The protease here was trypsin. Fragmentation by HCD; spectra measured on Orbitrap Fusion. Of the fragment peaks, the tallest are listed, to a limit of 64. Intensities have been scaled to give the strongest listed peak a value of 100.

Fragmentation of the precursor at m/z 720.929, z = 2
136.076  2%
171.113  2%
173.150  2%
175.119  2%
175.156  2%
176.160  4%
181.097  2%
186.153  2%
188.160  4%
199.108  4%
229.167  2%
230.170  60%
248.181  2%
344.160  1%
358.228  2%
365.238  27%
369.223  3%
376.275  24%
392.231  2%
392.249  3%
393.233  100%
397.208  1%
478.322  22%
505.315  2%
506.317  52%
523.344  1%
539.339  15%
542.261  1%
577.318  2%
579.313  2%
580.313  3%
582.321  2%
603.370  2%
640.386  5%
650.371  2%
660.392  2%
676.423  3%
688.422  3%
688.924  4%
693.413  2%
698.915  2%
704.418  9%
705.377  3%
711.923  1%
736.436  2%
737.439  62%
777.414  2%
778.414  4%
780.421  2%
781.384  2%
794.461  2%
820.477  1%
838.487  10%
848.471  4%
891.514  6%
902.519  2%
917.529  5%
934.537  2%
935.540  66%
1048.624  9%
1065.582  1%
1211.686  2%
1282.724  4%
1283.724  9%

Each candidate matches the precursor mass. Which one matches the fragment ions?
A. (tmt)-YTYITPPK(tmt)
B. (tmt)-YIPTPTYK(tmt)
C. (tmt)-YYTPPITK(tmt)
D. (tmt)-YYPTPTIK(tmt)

The peptide is (tmt)-YIPTPTYK(tmt) (B). How many b and y ions does each candidate match? 4 for A, 14 for B, 4 for C and 4 for D.

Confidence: 0.99
Annotation: 136.08 = Y immonium, 171.11 = internal PT-CO, 181.10 = internal PT-H2O, 199.11 = internal PT, 230.17 = cleaved tag, 365.24 = a1, 369.22 = y4++, 376.28 = y1, 393.23 = b1, 397.21 = internal PTPT, 478.32 = a2, 506.32 = b2, 539.34 = y2, 603.37 = b3, 640.39 = y3, 676.42 = a4, 704.42 = b4, 711.92 = precursor-H2O++, 737.44 = y4, 820.48 = y5-H2O, 838.49 = y5, 902.52 = b6, 917.53 = y6-H2O, 935.54 = y6, 1048.62 = y7, 1065.58 = b7